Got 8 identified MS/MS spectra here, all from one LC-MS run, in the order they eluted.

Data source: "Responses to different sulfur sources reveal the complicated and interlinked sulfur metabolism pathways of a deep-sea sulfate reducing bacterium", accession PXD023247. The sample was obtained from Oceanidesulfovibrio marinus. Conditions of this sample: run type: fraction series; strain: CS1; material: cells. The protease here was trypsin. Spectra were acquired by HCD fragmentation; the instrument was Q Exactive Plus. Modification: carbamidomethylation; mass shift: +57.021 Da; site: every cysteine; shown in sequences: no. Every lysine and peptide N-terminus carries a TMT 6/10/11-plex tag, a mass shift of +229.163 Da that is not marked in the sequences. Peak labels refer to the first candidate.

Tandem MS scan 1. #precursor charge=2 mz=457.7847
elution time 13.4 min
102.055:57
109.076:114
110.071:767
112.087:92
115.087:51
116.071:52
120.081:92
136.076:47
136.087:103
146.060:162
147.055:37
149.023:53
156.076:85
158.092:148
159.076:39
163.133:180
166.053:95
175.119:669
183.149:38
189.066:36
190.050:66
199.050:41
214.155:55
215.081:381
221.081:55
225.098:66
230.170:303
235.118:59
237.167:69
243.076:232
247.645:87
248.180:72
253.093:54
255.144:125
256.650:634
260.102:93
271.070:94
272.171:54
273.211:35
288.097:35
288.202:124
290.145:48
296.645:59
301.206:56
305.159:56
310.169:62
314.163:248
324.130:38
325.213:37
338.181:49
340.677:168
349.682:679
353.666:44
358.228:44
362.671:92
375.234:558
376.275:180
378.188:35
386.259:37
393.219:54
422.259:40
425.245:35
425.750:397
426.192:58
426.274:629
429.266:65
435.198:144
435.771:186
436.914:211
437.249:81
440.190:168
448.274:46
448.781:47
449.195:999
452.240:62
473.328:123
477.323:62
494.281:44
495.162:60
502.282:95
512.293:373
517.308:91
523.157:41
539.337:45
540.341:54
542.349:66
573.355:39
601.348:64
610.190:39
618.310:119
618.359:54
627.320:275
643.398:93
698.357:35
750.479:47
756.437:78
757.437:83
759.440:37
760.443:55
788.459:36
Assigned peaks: 112.087 imm. R-NH3; 158.092 y1-NH3; 175.119 y1; 230.170 intact tag; 255.144 y2-NH3; 272.171 y2; 273.211 a1; 301.206 b1; 429.266 b3; 448.781 parent-H2O^2+; 542.349 b4; 643.398 b5
Hits: {"AAGLTPR": "90%"}
Molecular formula: C37[13C]4H72N11[15N]O11
Precursor mass error: +0.0 ppm
Explained intensity: 13%
Cleavages seen: 5 of 6

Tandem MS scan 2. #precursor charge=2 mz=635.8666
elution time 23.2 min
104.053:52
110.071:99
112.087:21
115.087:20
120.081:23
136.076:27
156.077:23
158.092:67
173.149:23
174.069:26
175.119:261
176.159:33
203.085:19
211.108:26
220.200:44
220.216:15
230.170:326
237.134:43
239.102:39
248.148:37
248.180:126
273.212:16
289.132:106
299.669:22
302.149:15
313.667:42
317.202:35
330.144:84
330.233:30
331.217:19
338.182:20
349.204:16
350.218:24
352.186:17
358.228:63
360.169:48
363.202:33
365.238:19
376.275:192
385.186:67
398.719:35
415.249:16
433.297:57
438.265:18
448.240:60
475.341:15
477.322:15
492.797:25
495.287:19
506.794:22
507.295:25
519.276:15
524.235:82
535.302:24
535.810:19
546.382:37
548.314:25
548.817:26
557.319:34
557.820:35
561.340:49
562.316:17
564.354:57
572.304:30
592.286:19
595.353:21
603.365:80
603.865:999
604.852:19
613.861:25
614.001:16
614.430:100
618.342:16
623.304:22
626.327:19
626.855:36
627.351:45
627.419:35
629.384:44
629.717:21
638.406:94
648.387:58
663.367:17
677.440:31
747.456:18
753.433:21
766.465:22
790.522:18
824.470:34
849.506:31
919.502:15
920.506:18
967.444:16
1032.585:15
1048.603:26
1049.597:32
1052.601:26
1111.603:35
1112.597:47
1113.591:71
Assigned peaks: 104.053 imm. M; 136.076 imm. Y; 230.170 intact tag; 330.233 a1; 358.228 b1; 376.275 y1; 546.382 y3; 603.865 parent-CH4SO^2+; 626.855 parent-H2O^2+; 627.351 parent-NH3^2+; 766.465 y5; 849.506 y6-CH4SO
Hits: {"QM(ox)GYGIK": "90%"}
Molecular formula: C51[13C]8H97N11[15N]2O15S
Precursor mass error: +2.3 ppm
Explained intensity: 36%
Cleavages seen: 4 of 6

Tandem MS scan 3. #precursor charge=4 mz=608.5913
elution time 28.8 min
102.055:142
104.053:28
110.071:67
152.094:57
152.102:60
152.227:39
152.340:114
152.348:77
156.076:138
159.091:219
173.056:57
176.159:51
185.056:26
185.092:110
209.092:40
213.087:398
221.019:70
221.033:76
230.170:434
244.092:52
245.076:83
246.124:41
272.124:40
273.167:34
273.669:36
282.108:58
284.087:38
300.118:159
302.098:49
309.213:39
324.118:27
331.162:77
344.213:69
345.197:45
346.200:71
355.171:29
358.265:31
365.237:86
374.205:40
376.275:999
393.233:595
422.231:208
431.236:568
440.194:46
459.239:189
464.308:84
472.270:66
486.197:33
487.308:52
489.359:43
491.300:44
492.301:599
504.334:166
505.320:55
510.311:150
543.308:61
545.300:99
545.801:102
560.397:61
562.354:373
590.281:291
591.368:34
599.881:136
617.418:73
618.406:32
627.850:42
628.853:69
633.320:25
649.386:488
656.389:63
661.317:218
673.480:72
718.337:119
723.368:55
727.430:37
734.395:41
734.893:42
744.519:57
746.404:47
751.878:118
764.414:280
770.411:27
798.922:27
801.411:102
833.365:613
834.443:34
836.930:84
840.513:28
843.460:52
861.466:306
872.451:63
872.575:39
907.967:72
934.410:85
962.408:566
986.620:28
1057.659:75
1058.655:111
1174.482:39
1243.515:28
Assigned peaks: 230.170 intact tag; 309.213 y3^2+; 345.197 b1; 358.265 y1-H2O; 376.275 y1; 487.308 y2-NH3; 504.334 y2; 545.300 b6^2+; 545.801 b6^2+ isotope; 617.418 y3; 723.368 b10^2+; 751.878 b11^2+; 801.411 b12^2+; 836.930 b13^2+; 872.451 b14^2+; 907.967 b15^2+; 986.620 y8
Hits: {"DDASNKPSGDGVAAALQK": "99%"}
Molecular formula: C95[13C]12H178N25[15N]3O35
Precursor mass error: +1.6 ppm
Explained intensity: 20%
Cleavages seen: 10 of 17
Likely interfering peptide: NDMAGDEPDSWK (3+), giving 459.239 b2; 562.354 y2; 590.281 b3; 649.386 y3; 661.317 b4; 718.337 b5; 764.414 y4; 833.365 b6; 861.466 y5; 962.408 b7; 1174.482 b9

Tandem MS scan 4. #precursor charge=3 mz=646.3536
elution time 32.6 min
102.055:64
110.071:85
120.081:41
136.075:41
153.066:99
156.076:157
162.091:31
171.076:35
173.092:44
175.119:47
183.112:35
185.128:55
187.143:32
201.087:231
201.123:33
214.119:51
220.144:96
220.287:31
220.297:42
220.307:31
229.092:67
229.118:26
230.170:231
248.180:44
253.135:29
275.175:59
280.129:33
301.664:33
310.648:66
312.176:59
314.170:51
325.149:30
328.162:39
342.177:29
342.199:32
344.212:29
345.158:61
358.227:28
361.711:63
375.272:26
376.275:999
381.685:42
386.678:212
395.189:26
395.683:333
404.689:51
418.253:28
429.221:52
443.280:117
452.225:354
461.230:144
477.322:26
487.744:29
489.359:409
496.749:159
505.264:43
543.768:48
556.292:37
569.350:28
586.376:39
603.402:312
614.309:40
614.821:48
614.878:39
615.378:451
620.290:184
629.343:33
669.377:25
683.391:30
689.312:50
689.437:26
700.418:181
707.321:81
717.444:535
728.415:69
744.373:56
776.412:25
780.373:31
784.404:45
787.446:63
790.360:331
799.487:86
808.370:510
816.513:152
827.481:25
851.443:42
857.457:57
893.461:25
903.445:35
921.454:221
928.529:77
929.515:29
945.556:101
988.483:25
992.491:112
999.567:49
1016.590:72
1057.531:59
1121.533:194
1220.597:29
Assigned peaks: 102.055 imm. E; 173.092 int. AE-CO; 185.128 int. IA; 201.087 int. AE; 201.123 int. EV-CO; 214.119 int. VN; 229.092 int. NN; 229.118 int. EV; 230.170 intact tag; 314.170 int. IAE; 328.162 int. VNN; 342.177 int. NNL; 358.227 b2; 376.275 y1; 489.359 y2; 505.264 b3; 556.292 b4-CH4SO; 586.376 y3-NH3; 603.402 y3; 620.290 b4; 689.312 b5-H2O; 700.418 y4-NH3; 707.321 b5; 717.444 y4; 744.373 b6-CH4SO; 780.373 a6; 790.360 b6-H2O; 799.487 y5-NH3; 808.370 b6; 816.513 y5; 857.457 b7-CH4SO; 893.461 a7; 903.445 b7-H2O; 921.454 b7; 928.529 y6-NH3; 945.556 y6; 992.491 b8; 999.567 y7-NH3; 1016.590 y7; 1057.531 b9-CH4SO; 1121.533 b9; 1220.597 b10
Hits: {"GAM(ox)DSTIAEVNNLK": "99%"}
Molecular formula: C76[13C]8H143N19[15N]2O28S
Precursor mass error: +2.5 ppm
Explained intensity: 60%
Cleavages seen: 12 of 13

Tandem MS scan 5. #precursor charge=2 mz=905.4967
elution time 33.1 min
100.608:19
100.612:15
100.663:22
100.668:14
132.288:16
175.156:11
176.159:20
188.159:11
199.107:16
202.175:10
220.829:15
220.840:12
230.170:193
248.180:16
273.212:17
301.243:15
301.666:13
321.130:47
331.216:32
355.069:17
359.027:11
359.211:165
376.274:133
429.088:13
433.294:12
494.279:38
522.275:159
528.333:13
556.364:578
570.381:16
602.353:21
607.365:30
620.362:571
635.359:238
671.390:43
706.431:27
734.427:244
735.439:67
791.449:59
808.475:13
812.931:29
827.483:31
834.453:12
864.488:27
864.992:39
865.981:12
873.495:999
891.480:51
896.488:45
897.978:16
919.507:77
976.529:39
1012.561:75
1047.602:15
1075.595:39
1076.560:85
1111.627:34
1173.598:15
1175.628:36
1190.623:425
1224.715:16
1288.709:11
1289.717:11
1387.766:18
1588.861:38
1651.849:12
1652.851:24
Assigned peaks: 230.170 intact tag; 331.216 a1; 359.211 b1; 376.274 y1; 494.279 a2; 522.275 b2; 556.364 y3-CH4SO; 602.353 y3-H2O; 607.365 a3; 620.362 y3; 635.359 b3; 671.390 y4-CH4SO; 706.431 a4; 734.427 b4; 791.449 b5; 827.483 y6-CH4SO; 834.453 y5; 873.495 parent-CH4SO^2+; 891.480 y6; 896.488 parent-H2O^2+; 919.507 b6; 976.529 b7; 1012.561 y8-CH4SO; 1047.602 a8; 1075.595 b8; 1076.560 y8; 1111.627 y9-CH4SO; 1173.598 b9-NH3; 1175.628 y9; 1190.623 b9; 1224.715 y10-CH4SO; 1288.709 y10; 1289.717 y10 isotope
Hits: {"EYLVGQGVDPM(ox)K": "99%"}
Molecular formula: C75[13C]8H134N16[15N]2O24S
Precursor mass error: +2.2 ppm
Explained intensity: 87%
Cleavages seen: 10 of 11
Protein: OmpA-like domain-containing protein (DQK91_12675, A0A6P1ZG84)
Protein's organism: Oceanidesulfovibrio marinus

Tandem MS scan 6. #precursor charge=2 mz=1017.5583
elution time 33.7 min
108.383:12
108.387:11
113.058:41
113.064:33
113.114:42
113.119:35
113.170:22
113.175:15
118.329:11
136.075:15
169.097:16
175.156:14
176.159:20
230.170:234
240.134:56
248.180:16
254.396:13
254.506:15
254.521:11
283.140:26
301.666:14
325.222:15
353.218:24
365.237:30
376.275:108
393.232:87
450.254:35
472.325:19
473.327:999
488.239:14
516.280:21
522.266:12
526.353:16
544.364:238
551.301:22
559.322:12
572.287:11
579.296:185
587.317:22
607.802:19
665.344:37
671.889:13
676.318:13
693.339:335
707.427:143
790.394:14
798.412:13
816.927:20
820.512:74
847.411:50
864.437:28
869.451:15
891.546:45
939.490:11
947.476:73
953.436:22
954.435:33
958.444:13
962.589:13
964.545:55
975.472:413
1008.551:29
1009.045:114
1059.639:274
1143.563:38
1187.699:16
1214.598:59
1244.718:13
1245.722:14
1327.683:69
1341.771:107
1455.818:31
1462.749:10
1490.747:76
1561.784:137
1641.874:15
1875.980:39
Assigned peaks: 136.075 imm. Y; 169.097 int. PA; 230.170 intact tag; 240.134 int. PAA; 283.140 int. PGQ; 353.218 int. PAAL; 365.237 a1; 376.275 y1; 393.232 b1; 450.254 b2; 473.327 y2; 516.280 int. PAALY; 522.266 int. PGQPAA; 526.353 y3-H2O; 544.364 y3; 551.301 a3; 579.296 b3; 587.317 int. PAALYA; 665.344 a4; 676.318 b4-NH3; 693.339 b4; 707.427 y4; 790.394 b5; 820.512 y5; 847.411 b6; 891.546 y6; 947.476 a7; 958.444 b7-NH3; 962.589 y7; 975.472 b7; 1008.551 parent-H2O^2+; 1009.045 parent-NH3^2+; 1059.639 y8; 1143.563 b9; 1187.699 y9; 1214.598 b10; 1244.718 y10; 1245.722 y10 isotope; 1327.683 b11; 1341.771 y11; 1455.818 y12; 1462.749 a12; 1490.747 b12; 1561.784 b13; 1641.874 y14
Hits: {"YGENPGQPAALYAPK": "99%"}
Molecular formula: C88[13C]8H146N20[15N]2O26
Precursor mass error: +1.6 ppm
Explained intensity: 87%
Cleavages seen: 14 of 14
Protein: IMP cyclohydrolase (DQK91_04830, A0A6P1ZNU9)
Protein's organism: Oceanidesulfovibrio marinus

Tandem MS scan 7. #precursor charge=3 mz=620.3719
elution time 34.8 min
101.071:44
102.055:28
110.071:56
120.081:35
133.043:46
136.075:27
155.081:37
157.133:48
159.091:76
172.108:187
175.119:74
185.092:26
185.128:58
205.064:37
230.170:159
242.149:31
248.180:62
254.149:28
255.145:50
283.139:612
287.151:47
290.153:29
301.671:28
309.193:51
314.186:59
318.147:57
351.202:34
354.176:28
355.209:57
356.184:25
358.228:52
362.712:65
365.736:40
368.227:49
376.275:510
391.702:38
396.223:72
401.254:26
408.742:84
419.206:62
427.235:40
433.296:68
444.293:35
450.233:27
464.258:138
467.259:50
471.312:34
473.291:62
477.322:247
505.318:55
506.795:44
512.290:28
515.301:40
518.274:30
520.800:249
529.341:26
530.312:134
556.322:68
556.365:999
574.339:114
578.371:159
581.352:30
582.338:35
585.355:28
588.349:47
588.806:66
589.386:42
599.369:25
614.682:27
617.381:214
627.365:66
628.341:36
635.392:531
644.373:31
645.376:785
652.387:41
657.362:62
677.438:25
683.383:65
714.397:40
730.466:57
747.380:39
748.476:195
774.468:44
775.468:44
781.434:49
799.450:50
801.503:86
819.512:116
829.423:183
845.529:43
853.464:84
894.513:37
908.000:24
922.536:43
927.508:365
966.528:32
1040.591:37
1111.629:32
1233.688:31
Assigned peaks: 101.071 imm. Q; 155.081 int. PG; 157.133 int. IA-CO; 185.128 int. IA; 230.170 intact tag; 242.149 int. QI; 283.139 int. PGQ; 309.193 y4-H2O^2+; 354.176 int. APGQ; 365.736 y5-H2O^2+; 376.275 y1; 396.223 int. PGQI; 401.254 y6-H2O^2+; 467.259 int. PGQIA; 473.291 b3; 477.322 y2; 574.339 b4; 578.371 y3; 617.381 y4-H2O; 627.365 b5-H2O; 635.392 y4; 645.376 b5; 730.466 y5-H2O; 748.476 y5; 781.434 b7-H2O; 799.450 b7; 801.503 y6-H2O; 819.512 y6; 927.508 b8; 1040.591 b9; 1111.629 b10
Hits: {"GSVTAPGQIALGTTK": "99%"}
Molecular formula: C76[13C]8H145N19[15N]2O25
Precursor mass error: +0.5 ppm
Explained intensity: 52%
Cleavages seen: 11 of 14
Protein: PPM-type phosphatase domain-containing protein (E8L03_11380, A0ABX6NHG9)
Protein's organism: Oceanidesulfovibrio marinus
Likely interfering peptide: QLNEDPWTQVPM(ox)R (3+), giving 175.119 y1; 419.206 y3; 471.312 b2; 518.274 y4; 585.355 b3; 714.397 b4; 747.380 y6; 829.423 b5

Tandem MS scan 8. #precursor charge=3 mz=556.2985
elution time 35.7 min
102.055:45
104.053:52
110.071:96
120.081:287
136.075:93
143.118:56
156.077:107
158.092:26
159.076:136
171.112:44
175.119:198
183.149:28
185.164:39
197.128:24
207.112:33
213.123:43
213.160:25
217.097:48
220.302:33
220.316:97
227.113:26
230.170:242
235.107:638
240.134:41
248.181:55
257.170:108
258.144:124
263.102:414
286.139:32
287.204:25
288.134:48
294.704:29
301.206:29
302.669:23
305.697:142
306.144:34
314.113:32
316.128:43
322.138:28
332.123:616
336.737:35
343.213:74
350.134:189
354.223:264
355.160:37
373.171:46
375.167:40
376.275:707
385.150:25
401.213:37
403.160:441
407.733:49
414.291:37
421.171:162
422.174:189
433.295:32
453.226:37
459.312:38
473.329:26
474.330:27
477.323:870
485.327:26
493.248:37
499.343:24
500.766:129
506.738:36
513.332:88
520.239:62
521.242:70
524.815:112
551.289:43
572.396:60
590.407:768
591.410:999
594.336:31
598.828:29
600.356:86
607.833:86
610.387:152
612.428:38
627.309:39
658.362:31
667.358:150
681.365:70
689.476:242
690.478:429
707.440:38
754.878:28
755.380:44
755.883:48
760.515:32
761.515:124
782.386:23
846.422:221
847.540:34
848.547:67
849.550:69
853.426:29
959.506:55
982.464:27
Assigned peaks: 102.055 imm. E; 104.053 imm. M; 120.081 imm. F; 158.092 y1-NH3; 175.119 y1; 230.170 intact tag; 301.206 b1; 343.213 b4^2+; 407.733 b5^2+; 414.291 b2; 453.226 y3; 500.766 b7^2+; 551.289 b8^2+; 598.828 b9-H2O^2+; 607.833 b9^2+; 667.358 y5; 681.365 b10^2+; 782.386 y6; 853.426 y7; 982.464 y8
Hits: {"ALRDEADTLFMR": "90%"}
Molecular formula: C69[13C]4H120N19[15N]O22S
Precursor mass error: +1.5 ppm
Explained intensity: 14%
Cleavages seen: 10 of 11
Protein: Type I-E CRISPR-associated protein Cse1/CasA (casA, A0ABX6NCD6)
Protein's organism: Oceanidesulfovibrio marinus
Likely interfering peptide: ALADMDLPPHK (3+), giving 376.275 y1; 485.327 b3; 513.332 y2; 600.356 b4; 610.387 y3; 707.440 y4; 846.422 b6; 959.506 b7